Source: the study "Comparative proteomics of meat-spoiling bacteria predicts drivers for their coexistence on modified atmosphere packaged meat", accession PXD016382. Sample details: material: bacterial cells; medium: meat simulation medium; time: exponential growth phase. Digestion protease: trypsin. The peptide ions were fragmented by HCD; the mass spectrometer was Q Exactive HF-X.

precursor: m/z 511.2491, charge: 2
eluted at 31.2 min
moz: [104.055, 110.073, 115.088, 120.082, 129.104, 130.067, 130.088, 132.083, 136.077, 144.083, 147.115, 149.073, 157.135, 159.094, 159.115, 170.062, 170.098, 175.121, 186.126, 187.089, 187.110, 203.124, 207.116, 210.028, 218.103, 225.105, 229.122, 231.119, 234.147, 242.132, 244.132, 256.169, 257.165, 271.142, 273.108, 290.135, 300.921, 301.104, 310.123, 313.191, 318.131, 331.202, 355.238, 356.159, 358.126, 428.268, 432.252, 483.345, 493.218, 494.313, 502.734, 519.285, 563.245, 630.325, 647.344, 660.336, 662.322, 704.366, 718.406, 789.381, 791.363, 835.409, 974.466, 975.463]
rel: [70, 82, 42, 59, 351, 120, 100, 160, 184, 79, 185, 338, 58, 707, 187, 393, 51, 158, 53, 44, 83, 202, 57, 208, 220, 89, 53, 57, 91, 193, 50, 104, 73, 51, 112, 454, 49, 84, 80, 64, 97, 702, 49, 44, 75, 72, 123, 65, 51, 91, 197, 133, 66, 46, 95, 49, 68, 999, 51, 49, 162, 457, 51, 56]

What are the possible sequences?
#1 WMGQSTPSK [99%]

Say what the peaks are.
147.12 -> y1, 234.15 -> y2, 331.20 -> y3, 432.25 -> y4, 519.29 -> y5, 647.34 -> y6, 704.37 -> y7, 835.41 -> y8, 318.13 -> b2, 129.10 -> y1-H2O, 130.09 -> y1-NH3, 313.19 -> y3-H2O, 290.14 -> a2, 502.73 -> prec-NH3++, 104.06 -> imm(M), 159.09 -> imm(W)

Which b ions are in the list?
b2.

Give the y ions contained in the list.
y1, y2, y3, y4, y5, y6, y7 and y8.

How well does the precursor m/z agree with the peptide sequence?
Since the calculated m/z is 511.2422, the error works out to +13.5 ppm.